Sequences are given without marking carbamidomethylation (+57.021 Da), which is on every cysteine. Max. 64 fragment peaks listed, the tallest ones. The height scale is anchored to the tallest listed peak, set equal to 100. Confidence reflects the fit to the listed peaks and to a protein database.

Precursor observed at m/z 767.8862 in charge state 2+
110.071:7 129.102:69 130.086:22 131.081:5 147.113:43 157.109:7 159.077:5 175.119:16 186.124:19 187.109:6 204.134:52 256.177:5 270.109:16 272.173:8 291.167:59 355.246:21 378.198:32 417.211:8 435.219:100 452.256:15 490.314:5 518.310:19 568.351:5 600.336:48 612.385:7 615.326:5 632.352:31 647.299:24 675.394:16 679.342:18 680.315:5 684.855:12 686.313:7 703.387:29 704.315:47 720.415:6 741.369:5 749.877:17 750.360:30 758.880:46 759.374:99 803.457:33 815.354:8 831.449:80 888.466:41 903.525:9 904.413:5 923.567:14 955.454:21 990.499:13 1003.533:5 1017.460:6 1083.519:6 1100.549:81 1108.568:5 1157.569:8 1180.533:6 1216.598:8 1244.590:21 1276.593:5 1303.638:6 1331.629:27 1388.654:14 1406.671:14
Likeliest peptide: RVVYNAQGPN(+0.98)GSSGK
Confidence: near certain, 99%
Modifications: deamidation on N10 | Error: +2.8 ppm | Intensity explained: 78% | Cleavages seen: 12 of 14 | Protein match: Ras-related protein Rab-27B (RAB27B, O00194) | Location: 50-64 | Organism: Homo sapiens | Neutral mass: 1533.758 Da
Peak identities:
147.113 y1+
204.134 y2+
291.167 y3+
378.198 y4+
435.219 y5+
647.299 y7+
704.315 y8+
1017.460 y11+
1180.533 y12+
256.177 b2+
355.246 b3+
518.310 b4+
632.352 b5+
703.387 b6+
831.449 b7+
888.466 b8+
1100.549 b10+
1157.569 b11+
1244.590 b12+
1331.629 b13+
1388.654 b14+
129.102 y1-H2O+
130.086 y1-NH3+
186.124 y2-H2O+
187.109 y2-NH3+
417.211 y5-H2O+
686.313 y8-H2O+
815.354 y9-NH3+
615.326 b5-NH3+
1083.519 b10-NH3+
490.314 a4+
675.394 a6+
803.457 a7+
1303.638 a13+
758.880 p-H2O++
759.374 p-NH3++
270.109 internal GPN(+0.98)

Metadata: The biological material was derived from Homo sapiens. Recorded for this sample: material: peripheral blood mononuclear cell nuclear extract; treatment: none (nuclear proteome); extract: nuclear extract, FASP digest; method: label-free, SAX fractionation; fraction: SAX pH 11. For digestion, trypsin was used. Dissociation method: HCD.